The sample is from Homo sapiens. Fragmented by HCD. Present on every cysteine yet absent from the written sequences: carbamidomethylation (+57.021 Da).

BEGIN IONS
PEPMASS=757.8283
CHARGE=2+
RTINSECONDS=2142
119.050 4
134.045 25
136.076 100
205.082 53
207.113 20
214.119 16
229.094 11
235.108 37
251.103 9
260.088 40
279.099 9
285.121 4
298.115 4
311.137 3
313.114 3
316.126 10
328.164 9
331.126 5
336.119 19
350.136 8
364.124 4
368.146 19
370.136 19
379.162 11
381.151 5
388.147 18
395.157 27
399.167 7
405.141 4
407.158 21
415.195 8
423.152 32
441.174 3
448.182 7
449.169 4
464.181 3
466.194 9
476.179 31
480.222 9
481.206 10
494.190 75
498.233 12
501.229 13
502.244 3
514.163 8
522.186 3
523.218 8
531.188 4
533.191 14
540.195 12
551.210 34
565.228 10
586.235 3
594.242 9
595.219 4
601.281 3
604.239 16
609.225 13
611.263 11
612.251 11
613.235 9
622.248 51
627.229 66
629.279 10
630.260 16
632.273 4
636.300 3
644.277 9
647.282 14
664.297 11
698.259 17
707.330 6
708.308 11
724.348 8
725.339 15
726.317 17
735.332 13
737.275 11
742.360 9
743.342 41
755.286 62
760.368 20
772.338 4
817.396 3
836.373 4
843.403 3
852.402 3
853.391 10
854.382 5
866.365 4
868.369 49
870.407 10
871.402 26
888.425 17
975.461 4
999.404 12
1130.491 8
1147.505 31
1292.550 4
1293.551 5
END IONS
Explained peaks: 134.045: y1+ | 136.076: imm Y | 205.082: y2+ | 207.113: int YA-CO | 214.119: b2+ | 229.094: int NN | 235.108: int YA | 251.103: int DY-CO | 260.088: int SGD | 279.099: int DY | 298.115: int NNS-H2O | 311.137: b3-NH3+ | 316.126: int NNS | 328.164: b3+ | 331.126: int ASGD | 336.119: int GDY | 350.136: y3-H2O+ | 368.146: y3+ | 407.158: int GDYA | 415.195: b4+ | 423.152: int SGDY | 498.233: b5-H2O+ | 522.186: y5-H2O+ | 540.195: y5+ | 609.225: y6-H2O+ | 627.229: y6+ | 629.279: b6-H2O+ | 630.260: b6-NH3+ | 647.282: b6+ | 698.259: y7+ | 737.275: y8-H2O+ | 742.360: b7-H2O+ | 743.342: b7-NH3+ | 755.286: y8+ | 760.368: b7+ | 817.396: b8+ | 868.369: y9+ | 870.407: b9-H2O+ | 871.402: b9-NH3+ | 888.425: b9+ | 975.461: b10+ | 999.404: y10+ | 1130.491: b12-NH3+ | 1147.505: b12+ | 1292.550: b13-H2O+ | 1293.551: b13-NH3+
Proposed peptide: VNNSTMLGASGDYAD
Match confidence: almost certain, 99%
Close rivals: -
PTMs: none
Formula: C61H95N17O26S
Mass error: +4.3 ppm
Bond coverage: 12 of 14
From protein: Proteasome subunit beta type-4 (PSMB4, P28070)
Species: Homo sapiens
Observed mass: 1513.642 Da
Order not fixed by the main ion series: V1-N2, G11-D12